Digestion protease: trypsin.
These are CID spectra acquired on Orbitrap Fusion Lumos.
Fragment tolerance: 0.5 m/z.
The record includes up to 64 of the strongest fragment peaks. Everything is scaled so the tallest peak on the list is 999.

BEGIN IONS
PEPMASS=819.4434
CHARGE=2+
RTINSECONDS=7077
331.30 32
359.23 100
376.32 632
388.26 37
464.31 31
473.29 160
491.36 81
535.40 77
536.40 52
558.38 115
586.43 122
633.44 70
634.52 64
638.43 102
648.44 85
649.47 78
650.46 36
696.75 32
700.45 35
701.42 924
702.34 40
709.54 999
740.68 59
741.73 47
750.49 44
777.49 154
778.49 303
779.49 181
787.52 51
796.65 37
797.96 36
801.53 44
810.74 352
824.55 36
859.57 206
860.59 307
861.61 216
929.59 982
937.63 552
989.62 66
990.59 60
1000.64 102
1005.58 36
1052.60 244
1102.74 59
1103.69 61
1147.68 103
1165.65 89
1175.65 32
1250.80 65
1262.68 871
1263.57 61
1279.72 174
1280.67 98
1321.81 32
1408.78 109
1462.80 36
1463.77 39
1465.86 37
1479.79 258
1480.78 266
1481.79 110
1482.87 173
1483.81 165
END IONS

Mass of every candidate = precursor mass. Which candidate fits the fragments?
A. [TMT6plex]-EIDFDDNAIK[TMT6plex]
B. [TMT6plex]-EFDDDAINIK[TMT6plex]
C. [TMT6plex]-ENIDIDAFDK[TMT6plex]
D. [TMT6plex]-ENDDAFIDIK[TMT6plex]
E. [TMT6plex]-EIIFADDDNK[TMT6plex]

C, that is, [TMT6plex]-ENIDIDAFDK[TMT6plex]. The counts of b and y ions that match are 4 for A, 5 for B, 17 for C, 6 for D and 4 for E.

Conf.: 99%
Peak labels:
376.32	y1
491.36	y2
638.43	y3
709.54	y4
824.55	y5
937.63	y6
1052.60	y7
1165.65	y8
1279.72	y9
359.23	b1
473.29	b2
586.43	b3
701.42	b4
929.59	b6
1000.64	b7
1147.68	b8
1262.68	b9
796.65	b5-H2O
331.30	a1
558.38	a3
810.74	parent-H2O 2+
702.34	b4 M+1
1263.57	b9 M+1
1280.67	y9 M+1